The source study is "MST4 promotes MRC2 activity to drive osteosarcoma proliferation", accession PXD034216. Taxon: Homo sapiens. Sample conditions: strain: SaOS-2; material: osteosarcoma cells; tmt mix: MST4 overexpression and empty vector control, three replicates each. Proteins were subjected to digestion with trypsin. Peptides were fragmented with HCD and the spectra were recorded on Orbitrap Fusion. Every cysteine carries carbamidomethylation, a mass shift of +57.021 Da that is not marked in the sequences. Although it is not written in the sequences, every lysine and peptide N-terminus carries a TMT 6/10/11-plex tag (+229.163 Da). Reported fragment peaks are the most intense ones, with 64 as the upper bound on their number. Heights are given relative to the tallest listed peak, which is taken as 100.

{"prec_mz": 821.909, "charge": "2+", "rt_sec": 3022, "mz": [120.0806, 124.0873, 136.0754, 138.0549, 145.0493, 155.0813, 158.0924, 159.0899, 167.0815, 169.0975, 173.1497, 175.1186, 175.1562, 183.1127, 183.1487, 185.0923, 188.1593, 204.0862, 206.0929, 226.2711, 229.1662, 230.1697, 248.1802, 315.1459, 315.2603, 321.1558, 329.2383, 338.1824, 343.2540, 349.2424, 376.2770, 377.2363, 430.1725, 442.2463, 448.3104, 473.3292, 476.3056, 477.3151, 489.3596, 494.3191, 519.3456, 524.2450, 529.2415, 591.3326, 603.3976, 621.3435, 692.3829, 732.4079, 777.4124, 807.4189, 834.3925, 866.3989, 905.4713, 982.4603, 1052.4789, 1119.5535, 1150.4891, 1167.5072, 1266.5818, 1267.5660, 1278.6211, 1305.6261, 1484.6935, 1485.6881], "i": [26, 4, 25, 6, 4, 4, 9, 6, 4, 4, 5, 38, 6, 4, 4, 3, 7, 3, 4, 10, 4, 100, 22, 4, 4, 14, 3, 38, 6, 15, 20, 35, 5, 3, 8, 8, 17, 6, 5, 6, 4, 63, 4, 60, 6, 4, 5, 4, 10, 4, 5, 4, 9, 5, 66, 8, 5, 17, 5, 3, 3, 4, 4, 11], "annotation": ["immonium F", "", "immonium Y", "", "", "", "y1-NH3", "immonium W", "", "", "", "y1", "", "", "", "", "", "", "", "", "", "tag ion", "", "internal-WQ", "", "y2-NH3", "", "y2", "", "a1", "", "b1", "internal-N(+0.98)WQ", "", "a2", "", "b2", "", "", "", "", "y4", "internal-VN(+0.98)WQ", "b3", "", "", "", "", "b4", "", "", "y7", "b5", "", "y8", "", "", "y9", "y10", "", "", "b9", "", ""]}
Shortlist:
* FVN(+0.98)WQVDGEYR, 99%
Chemical formula: C73[13C]4H108N17[15N]O22
Explained intensity: 72%
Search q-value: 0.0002
Protein's organism: Homo sapiens
Neutral mass: 1641.803 Da